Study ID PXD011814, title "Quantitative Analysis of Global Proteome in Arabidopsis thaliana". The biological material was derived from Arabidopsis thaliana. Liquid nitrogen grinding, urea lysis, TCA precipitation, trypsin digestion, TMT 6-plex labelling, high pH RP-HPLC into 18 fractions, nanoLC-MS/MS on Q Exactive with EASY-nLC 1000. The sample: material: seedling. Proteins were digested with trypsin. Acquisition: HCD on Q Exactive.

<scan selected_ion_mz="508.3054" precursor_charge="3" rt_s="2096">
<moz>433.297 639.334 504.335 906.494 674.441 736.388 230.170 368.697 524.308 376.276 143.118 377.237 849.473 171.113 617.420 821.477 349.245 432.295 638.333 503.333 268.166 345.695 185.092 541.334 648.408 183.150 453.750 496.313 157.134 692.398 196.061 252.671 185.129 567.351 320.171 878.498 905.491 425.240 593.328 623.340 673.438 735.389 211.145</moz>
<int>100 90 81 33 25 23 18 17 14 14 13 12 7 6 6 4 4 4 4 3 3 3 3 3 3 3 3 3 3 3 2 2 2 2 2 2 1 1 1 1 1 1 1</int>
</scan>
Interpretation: (+229.16)-FFDPLGLAGK(+229.16)
Reliability: confident, 99%
Molecular formula: C68[13C]8H117N13[15N]2O17
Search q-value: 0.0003
Observed mass: 1521.894 Da
Residues whose order the peaks leave open: none
Peaks accounted for:
376.276: y1
433.297: y2
504.335: y3
252.671: y3^2
617.420: y4
674.441: y5
377.237: b1
524.308: b2
639.334: b3
736.388: b4
849.473: b5
906.494: b6
349.245: a1
496.313: a2
821.477: a5
878.498: a6
143.118: internal LG-CO
157.134: internal LA-CO
171.113: internal LG
183.150: internal PL-CO
185.129: internal LA
211.145: internal PL
268.166: internal PLG
230.170: cleaved tag